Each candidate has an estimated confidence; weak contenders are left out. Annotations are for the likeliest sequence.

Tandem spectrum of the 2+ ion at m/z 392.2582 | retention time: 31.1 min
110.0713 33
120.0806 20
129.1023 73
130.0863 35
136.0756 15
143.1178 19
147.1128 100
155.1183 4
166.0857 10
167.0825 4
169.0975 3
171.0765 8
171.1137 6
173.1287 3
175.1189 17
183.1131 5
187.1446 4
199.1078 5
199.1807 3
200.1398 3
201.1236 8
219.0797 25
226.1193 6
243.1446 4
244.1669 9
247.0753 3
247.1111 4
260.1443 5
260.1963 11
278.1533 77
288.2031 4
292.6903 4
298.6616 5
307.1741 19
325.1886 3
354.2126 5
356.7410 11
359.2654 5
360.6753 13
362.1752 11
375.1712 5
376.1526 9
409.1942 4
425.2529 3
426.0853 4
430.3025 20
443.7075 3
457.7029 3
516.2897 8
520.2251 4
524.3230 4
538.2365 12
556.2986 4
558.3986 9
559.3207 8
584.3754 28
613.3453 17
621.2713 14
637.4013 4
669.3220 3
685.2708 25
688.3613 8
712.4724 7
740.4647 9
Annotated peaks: {"y1 +K": 147.1128, "y2 +L": 260.1963, "y3 +V": 359.2654, "y4 +A": 430.3025, "b3 +KQP": 354.2126, "b4 +A": 425.2529, "b5 +V": 524.3230, "b6 +L": 637.4013, "y1-H2O": 129.1023, "y1-NH3": 130.0863}
Best candidate: KQPAVLK
Chance of being right: 60%
Precursor neutral mass: 782.502 Da

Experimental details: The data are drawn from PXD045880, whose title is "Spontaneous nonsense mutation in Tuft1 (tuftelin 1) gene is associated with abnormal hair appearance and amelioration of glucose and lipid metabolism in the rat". The sample derives from Rattus norvegicus. The sample: strain: BXH6 recombinant inbred; material: liver; genotype: wild type. Proteolytic enzyme: trypsin. MS/MS on Orbitrap Exploris 480, fragmentation by HCD.